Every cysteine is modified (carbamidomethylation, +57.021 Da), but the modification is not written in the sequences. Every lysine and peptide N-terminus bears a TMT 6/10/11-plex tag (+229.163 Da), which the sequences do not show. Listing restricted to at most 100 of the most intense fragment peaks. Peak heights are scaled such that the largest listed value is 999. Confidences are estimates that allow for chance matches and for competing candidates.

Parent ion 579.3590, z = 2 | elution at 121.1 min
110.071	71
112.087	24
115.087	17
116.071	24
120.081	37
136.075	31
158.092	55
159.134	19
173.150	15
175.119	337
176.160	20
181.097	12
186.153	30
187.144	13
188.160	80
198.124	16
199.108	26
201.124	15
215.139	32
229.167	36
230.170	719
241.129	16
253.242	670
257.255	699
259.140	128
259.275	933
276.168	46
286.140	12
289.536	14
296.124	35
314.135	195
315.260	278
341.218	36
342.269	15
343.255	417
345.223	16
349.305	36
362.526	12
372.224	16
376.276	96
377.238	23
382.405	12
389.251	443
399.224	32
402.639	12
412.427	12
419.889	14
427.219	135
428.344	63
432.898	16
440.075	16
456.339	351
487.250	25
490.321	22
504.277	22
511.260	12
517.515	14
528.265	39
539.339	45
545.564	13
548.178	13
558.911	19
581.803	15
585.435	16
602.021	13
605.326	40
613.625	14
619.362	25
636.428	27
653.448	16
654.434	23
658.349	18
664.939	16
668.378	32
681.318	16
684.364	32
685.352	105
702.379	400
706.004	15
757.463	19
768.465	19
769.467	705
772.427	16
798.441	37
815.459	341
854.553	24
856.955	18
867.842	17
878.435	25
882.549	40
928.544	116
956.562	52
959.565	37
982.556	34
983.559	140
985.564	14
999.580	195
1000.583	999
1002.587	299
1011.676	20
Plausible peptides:
- LLPTDITR - almost certain, 99%
Modifications: only the fixed ones; Error: +1.4 ppm; Intensity explained: 48%; Protein: Lipase maturation factor (MGAL_10B069507, A0A8B6HSL3); Location: 180-187; Taxon: Mytilus galloprovincialis; Residues the ladder does not order: none
Fragment matches: 112.087 = immonium R-17 | 158.092 = y1-17 | 175.119 = y1 | 230.170 = intact tag | 259.140 = y2-17 | 276.168 = y2 | 296.124 = int. PTD-18 | 314.135 = int. PTD | 315.260 = a1 | 343.255 = b1 | 372.224 = y3-17 | 389.251 = y3 | 427.219 = int. LPTD | 428.344 = a2 | 456.339 = b2 | 487.250 = y4-17 | 504.277 = y4 | 528.265 = int. PTDIT | 605.326 = y5 | 636.428 = b4-18 | 654.434 = b4 | 684.364 = y6-18 | 685.352 = y6-17 | 702.379 = y6 | 769.467 = b5 | 798.441 = y7-17 | 815.459 = y7 | 854.553 = a6 | 882.549 = b6

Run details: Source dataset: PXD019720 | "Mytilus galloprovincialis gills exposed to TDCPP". Source species: Mytilus galloprovincialis. Experimental condition: run type: fraction series; material: gills; mixed conditions: control, solvent control (acetone) and TDCPP 10 µg/L at 7 and 28 days; extract: high pH reversed-phase peptide fraction; fraction: fraction 6. Digestion protease: trypsin. Note that the instrument was LTQ Orbitrap Elite.